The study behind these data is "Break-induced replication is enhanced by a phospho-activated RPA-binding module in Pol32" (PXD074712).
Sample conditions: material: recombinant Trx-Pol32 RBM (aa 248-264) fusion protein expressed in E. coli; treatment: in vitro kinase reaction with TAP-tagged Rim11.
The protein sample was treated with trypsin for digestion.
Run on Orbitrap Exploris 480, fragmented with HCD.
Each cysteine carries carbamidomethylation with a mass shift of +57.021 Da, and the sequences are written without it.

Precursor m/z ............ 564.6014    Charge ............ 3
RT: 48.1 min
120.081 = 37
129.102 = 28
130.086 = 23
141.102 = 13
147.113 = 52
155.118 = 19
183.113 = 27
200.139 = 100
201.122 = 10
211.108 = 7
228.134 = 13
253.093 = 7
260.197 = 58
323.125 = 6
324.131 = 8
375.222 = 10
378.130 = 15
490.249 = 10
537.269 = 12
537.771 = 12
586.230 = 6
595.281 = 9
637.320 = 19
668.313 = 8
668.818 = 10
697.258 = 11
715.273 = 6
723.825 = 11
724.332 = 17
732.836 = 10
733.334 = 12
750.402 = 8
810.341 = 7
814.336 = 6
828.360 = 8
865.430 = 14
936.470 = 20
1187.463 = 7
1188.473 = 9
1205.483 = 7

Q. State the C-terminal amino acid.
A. Lysine, K.

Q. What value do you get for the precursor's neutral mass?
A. First m/z − 1.00728, then × 3: 1690.782 Da.

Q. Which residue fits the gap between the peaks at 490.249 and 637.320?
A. Gap of 147.071 observed, consistent with residue mass 147.068 for phenylalanine (F).

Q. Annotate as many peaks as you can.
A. {"120.081": "immonium F", "129.102": "y1-H2O", "130.086": "y1-NH3", "147.113": "y1", "200.139": "a2", "211.108": "b2-NH3", "228.134": "b2", "253.093": "int. DH", "260.197": "y2", "324.131": "int. DHA", "375.222": "y3", "378.130": "int. FDD", "490.249": "y4", "537.269": "y9²⁺", "537.771": "y9²⁺ iso1", "637.320": "y5", "668.313": "y11²⁺", "668.818": "y11²⁺ iso1", "723.825": "y12-H2O²⁺", "724.332": "y12-H2O²⁺ iso1", "732.836": "y12²⁺", "733.334": "y12²⁺ iso1", "750.402": "y6", "810.341": "b7-NH3", "865.430": "y7", "936.470": "y8"}

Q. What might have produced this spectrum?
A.
* NLEFDHADIFDDLK [0.99]

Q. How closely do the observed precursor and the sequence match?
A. The mass error is -0.9 ppm, as the calculated m/z is 564.6019.